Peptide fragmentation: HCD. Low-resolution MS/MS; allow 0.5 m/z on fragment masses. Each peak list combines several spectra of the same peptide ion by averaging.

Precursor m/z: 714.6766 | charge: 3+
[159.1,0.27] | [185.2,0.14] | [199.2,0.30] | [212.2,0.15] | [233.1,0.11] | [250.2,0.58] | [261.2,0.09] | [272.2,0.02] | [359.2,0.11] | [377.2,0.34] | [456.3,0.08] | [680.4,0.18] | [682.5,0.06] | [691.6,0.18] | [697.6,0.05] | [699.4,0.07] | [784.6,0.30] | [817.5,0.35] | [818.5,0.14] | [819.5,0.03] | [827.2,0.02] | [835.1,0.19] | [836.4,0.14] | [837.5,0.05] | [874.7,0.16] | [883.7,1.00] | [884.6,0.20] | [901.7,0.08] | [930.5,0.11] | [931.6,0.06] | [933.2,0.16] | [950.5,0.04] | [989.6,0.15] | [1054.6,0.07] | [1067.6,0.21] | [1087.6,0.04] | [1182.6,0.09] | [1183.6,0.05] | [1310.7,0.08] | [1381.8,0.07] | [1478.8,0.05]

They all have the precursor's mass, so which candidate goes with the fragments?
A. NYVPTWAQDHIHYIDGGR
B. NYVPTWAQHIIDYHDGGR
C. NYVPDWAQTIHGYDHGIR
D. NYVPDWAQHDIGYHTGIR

A, i.e. NYVPTWAQDHIHYIDGGR. Counting the matched b and y ions gives 13 for A, 10 for B, 7 for C and 4 for D.

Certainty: high
Peaks accounted for: 159.1 imm W; 250.2 a2; 261.2 b2-17; 272.2 y3-17; 359.2 b3-18; 377.2 b3; 456.3 b4-18; 680.4 y6; 682.5 y12-18^2; 691.6 y12^2; 784.6 y13^2; 817.5 y7; 818.5 y7 13C; 835.1 y14^2; 874.7 y15-18^2; 883.7 y15^2; 930.5 y8; 931.6 y8 13C; 933.2 y16^2; 1067.6 y9; 1182.6 y10; 1183.6 y10 13C; 1310.7 y11; 1381.8 y12